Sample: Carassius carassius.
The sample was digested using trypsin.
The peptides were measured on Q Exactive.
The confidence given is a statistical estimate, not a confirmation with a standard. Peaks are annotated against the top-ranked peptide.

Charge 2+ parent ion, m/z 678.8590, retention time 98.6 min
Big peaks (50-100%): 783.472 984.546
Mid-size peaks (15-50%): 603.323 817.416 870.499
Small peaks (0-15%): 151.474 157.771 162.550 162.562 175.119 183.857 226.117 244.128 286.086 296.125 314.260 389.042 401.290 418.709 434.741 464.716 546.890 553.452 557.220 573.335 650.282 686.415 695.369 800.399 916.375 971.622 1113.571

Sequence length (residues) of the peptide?
13 amino acid residues.

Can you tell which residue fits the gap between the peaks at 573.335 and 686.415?
Measured gap 113.080 versus residue mass 113.084: a match to leucine or isoleucine (L/I).

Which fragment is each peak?
y1 +R: 175.119
y3 +LL: 401.290
y5 +GD: 573.335
y6 +L: 686.415
y7 +P: 783.472
y8 +S: 870.499
y9 +N: 984.546
y10 +E: 1113.571
b3 +AAT: 244.128
b3-H2O: 226.117
b6-NH3: 557.220

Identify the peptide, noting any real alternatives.
AATENSPLGDLLR, near certain, 99%

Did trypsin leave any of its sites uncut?
No missed sites.